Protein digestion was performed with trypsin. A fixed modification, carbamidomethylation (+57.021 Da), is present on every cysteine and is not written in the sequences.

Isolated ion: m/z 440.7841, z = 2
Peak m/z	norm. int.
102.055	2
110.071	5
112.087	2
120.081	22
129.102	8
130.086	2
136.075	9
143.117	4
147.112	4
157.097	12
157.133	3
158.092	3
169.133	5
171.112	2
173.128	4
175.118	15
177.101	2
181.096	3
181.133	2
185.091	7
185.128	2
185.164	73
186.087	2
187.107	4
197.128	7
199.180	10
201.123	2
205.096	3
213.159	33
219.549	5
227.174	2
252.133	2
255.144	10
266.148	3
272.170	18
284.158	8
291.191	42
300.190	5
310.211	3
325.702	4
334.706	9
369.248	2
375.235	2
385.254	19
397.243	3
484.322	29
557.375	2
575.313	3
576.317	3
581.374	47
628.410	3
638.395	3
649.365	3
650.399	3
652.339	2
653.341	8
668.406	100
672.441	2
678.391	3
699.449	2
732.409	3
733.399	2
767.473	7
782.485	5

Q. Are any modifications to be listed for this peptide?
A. Modifications to report: none.

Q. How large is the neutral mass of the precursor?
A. The calculation (m/z − 1.00728) × 2 returns 879.554 Da.

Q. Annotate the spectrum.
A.
- 175.118: y1
- 272.170: y2
- 385.254: y3
- 484.322: y4
- 581.374: y5
- 291.191: y5(2+)
- 668.406: y6
- 334.706: y6(2+)
- 767.473: y7
- 213.159: b2
- 300.190: b3
- 397.243: b4
- 158.092: y1-17
- 255.144: y2-17
- 650.399: y6-18
- 325.702: y6-18(2+)
- 375.235: y7-18(2+)
- 185.164: a2
- 369.248: a4
- 157.097: internal SP-28
- 169.133: internal PV-28
- 185.091: internal SP
- 187.107: internal VS
- 197.128: internal PV
- 266.148: internal VSP-18
- 284.158: internal VSP
- 310.211: internal PVI
- 112.087: Imm-R-17

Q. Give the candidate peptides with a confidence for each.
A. LVSPVIPR 99%

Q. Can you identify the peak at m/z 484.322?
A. The identity of the m/z 484.322 peak is y4: the last 4 residues (VIPR), charge 1+.

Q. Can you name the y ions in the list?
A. y1, y2, y3, y4, y5, y6 and y7.

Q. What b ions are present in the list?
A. b2, b3 and b4.

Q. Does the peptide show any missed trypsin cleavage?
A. Zero missed sites.